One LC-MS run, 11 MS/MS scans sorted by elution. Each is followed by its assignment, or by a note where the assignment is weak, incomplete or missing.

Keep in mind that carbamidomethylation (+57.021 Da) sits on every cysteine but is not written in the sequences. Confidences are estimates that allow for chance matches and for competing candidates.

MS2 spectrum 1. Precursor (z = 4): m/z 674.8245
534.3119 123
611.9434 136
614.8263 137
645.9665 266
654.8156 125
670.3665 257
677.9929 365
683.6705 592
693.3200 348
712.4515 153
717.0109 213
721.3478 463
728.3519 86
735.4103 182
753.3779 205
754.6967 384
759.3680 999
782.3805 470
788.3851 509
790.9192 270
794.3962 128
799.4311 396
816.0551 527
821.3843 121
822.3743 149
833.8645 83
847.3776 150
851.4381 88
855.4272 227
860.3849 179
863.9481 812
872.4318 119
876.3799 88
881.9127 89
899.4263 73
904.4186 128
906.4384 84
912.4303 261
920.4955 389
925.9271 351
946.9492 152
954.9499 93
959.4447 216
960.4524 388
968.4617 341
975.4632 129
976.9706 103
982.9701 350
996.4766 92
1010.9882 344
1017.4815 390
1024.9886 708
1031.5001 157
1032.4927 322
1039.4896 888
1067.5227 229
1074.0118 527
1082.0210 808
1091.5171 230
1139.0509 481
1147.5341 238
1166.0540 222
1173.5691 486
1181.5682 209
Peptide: none found
Precursor neutral mass: 2695.269 Da

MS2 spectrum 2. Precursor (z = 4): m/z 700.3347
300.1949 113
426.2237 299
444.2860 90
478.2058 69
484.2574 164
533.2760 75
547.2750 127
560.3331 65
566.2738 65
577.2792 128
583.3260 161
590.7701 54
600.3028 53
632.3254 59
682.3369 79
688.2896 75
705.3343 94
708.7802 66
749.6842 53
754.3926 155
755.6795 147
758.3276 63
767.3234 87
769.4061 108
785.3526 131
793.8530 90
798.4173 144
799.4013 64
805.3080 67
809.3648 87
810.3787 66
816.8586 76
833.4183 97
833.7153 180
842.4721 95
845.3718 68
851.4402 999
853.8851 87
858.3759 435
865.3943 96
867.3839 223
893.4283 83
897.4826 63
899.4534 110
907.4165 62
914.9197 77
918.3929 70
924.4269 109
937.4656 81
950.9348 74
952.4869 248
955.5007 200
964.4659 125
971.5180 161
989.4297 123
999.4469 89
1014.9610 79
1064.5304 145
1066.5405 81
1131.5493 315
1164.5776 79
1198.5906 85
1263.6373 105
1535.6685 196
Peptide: not identified
Precursor neutral mass: 2797.310 Da

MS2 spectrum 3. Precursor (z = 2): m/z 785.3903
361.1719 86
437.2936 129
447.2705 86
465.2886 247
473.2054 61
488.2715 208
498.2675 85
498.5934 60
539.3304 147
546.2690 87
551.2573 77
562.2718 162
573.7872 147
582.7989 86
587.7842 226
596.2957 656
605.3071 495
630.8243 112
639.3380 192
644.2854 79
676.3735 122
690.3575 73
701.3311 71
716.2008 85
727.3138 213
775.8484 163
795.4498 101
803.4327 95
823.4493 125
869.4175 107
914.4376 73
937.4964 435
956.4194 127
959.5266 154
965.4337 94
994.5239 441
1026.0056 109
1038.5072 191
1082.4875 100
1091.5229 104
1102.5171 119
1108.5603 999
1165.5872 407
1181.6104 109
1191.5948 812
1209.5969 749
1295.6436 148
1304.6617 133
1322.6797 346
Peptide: no peptide assigned
Precursor neutral mass: 1568.766 Da

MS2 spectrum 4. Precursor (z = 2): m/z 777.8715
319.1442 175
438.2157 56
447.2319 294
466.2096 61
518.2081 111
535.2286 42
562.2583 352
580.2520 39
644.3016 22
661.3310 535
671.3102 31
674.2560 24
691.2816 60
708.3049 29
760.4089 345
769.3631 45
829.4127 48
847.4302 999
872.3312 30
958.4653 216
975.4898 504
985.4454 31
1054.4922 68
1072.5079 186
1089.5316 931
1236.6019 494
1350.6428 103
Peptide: IFGM(+15.99)DQTEANTRR - doubtful
Precursor neutral mass: 1553.728 Da
Annotated peaks:
  847.4302 y7
  975.4898 y8
  580.2520 b5
  708.3049 b6
  829.4127 y7-H2O
  958.4653 y8-NH3
  1072.5079 y9-H2O
  644.3016 b6-CH4SO
  691.2816 b6-NH3
  769.3631 parent-NH3^2+

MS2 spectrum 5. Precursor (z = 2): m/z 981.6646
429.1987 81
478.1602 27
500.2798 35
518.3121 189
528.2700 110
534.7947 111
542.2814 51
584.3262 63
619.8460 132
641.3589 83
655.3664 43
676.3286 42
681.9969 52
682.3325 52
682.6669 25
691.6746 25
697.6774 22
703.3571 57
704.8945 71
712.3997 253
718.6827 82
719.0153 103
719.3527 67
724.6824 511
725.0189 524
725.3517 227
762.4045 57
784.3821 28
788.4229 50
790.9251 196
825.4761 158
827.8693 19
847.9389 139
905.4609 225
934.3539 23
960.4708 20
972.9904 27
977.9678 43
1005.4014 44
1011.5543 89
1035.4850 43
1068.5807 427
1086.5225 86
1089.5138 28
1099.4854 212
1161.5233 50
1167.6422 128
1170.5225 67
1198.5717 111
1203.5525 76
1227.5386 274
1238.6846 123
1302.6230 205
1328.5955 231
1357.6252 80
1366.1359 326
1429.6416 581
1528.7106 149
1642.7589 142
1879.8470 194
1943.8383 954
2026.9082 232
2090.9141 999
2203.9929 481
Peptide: no peptide assigned
Precursor neutral mass: 1961.315 Da

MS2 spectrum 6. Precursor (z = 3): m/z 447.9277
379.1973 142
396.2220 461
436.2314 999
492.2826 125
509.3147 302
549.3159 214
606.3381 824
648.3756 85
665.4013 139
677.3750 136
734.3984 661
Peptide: NPAIIVGAGLFNR - confident
Matched intensity: 100%
Precursor neutral mass: 1340.761 Da
Residues the ladder does not order: N1-I4, F11-R13
Annotated peaks:
  436.2314 y3
  549.3159 y4
  606.3381 y5
  677.3750 y6
  734.3984 y7
  396.2220 b4
  509.3147 b5
  665.4013 b7
  379.1973 b4-NH3
  492.2826 b5-NH3
  648.3756 b7-NH3

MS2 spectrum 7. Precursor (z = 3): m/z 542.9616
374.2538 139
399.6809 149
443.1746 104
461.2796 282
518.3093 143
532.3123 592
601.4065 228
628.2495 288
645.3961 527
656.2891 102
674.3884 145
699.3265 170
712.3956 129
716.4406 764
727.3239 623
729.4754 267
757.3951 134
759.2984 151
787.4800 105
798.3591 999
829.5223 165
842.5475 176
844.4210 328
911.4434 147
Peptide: APGGCAGGVAIALASLGGK - fairly confident
Matched intensity: 68%
Precursor neutral mass: 1625.863 Da
Residues the ladder does not order: A1-C5, A6-G8, S15-K19
Annotated peaks:
  461.2796 y5
  532.3123 y6
  645.3961 y7
  716.4406 y8
  829.5223 y9
  443.1746 b5
  628.2495 b8
  727.3239 b9
  798.3591 b10
  911.4434 b11
  699.3265 a9

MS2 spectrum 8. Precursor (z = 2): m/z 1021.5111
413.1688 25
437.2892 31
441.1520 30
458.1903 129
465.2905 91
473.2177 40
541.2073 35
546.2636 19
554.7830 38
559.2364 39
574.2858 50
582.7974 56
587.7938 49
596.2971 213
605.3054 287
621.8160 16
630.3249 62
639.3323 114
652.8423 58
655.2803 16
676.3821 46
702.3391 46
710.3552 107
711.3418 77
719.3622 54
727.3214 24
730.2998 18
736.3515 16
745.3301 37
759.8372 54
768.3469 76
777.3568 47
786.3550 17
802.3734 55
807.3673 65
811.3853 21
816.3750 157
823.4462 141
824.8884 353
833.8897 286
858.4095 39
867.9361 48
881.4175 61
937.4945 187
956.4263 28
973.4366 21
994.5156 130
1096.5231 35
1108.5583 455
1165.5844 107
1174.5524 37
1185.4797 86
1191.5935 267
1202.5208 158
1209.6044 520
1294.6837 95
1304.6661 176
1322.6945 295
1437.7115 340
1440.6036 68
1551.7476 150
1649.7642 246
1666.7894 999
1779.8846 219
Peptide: none found
Precursor neutral mass: 2041.008 Da

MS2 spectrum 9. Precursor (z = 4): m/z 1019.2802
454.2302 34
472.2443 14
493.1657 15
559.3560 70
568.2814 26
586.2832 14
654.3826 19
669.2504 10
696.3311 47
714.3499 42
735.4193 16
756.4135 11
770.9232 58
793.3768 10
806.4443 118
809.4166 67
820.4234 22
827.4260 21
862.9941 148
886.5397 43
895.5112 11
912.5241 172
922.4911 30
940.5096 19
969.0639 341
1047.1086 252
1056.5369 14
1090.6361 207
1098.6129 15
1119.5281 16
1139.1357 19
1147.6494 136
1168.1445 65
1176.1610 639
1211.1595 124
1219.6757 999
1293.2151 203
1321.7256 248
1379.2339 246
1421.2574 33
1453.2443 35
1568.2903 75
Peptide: none found
Precursor neutral mass: 4073.092 Da

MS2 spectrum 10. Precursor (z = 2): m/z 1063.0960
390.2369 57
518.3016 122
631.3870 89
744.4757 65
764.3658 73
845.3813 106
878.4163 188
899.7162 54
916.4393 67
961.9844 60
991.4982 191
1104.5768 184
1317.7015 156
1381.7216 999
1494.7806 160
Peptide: YLIQILPVAVVAPM(+15.99)YFSGK - fairly confident
Matched intensity: 65%
Precursor neutral mass: 2124.177 Da
Residues the ladder does not order: Y1-I3, P7-V11, P13-K19
Annotated peaks:
  845.3813 y7
  916.4393 y8
  1381.7216 y13
  1494.7806 y14
  390.2369 b3
  518.3016 b4
  631.3870 b5
  744.4757 b6

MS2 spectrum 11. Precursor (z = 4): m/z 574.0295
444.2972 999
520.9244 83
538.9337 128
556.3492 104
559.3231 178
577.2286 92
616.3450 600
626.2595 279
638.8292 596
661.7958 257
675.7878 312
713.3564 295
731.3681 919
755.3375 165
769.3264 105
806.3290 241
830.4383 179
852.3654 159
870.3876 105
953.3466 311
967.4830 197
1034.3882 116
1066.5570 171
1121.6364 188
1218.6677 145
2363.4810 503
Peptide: no reliable match
Precursor neutral mass: 2292.089 Da

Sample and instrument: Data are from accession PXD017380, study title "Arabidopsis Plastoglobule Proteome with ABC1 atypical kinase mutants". organism=Arabidopsis thaliana. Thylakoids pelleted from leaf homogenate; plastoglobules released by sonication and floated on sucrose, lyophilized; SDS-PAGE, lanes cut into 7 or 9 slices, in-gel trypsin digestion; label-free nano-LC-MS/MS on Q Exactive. The protein sample was treated with trypsin for digestion. MS used: Q Exactive.